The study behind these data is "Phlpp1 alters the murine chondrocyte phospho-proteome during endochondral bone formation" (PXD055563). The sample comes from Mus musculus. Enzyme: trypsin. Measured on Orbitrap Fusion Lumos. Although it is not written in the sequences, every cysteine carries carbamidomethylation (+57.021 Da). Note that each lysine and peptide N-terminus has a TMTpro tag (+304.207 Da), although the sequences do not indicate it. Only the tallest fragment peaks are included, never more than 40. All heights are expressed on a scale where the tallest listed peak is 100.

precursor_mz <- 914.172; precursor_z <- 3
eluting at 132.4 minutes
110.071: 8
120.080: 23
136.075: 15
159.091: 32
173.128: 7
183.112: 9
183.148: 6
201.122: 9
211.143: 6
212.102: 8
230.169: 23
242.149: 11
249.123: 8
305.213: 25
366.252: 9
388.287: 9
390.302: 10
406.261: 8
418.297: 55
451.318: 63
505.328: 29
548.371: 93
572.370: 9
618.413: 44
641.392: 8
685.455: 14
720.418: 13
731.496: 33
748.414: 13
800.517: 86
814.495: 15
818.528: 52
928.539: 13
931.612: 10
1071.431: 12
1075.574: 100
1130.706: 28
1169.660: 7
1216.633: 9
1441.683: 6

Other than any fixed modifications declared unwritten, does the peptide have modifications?
Reportable modification: yes; oxidation on M7.

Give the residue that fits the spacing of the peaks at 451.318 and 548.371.
Observed 97.053, residue mass 97.053, matched to proline (P).

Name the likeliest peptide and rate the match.
LPGLENM[+15.9949]WLWVTFLGDPK
Certainty: near certain, 99%

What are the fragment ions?
y1	451.318
y2	548.371
y4	720.418
b1	418.297
b3	572.370
b4	685.455
b5	814.495
b6	928.539
b7	1075.574
a1	390.302
internal VT-CO	173.128
internal VT-H2O	183.112
internal VT	201.122
internal TF	249.123
immonium F	120.080
immonium W	159.091
tag ion	305.213

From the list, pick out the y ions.
y1, y2 and y4.

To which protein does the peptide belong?
Glucose-6-phosphatase 3 (G6pc3, Q6NSQ9), residues 19 to 36.

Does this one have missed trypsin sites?
There are none.

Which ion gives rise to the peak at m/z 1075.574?
That peak, m/z 1075.574, is b7: the first 7 residues (LPGLENM), charge 1+.